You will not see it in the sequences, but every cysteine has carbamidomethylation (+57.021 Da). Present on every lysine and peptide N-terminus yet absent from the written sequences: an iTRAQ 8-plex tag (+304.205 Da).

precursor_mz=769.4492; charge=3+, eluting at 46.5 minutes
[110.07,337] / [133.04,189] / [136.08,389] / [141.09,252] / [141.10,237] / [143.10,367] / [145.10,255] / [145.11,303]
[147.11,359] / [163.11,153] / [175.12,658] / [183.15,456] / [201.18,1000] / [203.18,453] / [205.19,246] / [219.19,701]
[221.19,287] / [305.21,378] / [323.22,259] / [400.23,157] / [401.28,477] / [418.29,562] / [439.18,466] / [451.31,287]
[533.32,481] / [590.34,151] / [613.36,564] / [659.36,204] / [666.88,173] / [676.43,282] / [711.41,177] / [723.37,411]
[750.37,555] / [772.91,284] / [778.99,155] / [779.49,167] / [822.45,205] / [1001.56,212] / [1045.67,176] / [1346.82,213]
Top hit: IN[Deamidated]GCPITTVKPDILR
Probability correct: 0.99
Also possible: none found
Formula: C88[13C]14H176N26[15N]2O29S; Calculated monoisotopic mass: 2305.3289 Da; Mass error: -1.4 ppm; Bond coverage: 9 of 14; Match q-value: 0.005; Order not shown by the fragments: P5-I6, T7-V9, P11-D12
Peaks accounted for: 175.12 = y1; 401.28 = y3; 613.36 = y5; 1045.67 = y6; 1346.82 = y9; 778.99 = y11^2; 418.29 = b1; 533.32 = b2; 590.34 = b3; 750.37 = b4; 1001.56 = b13-17^2; 133.04 = imm C(cam); 779.49 = y11^2 13C

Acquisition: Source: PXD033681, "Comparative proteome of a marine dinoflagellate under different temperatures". This sample is of Prorocentrum donghaiense origin. The study asks how temperature changes the proteome of the marine dinoflagellate Prorocentrum donghaiense. Cultures were acclimated semi-continuously at 19, 22, 25 and 28 °C, and two biological replicates per temperature were combined in one iTRAQ 8-plex set that was fractionated before LC-MS/MS. The sample: material: cells; medium: K medium in filtered seawater (30 psu); itraq mix: 19, 22, 25 and 28 °C, two biological replicates each. Proteins were proteolysed with trypsin. Fragmentation: HCD; instrument: Q Exactive.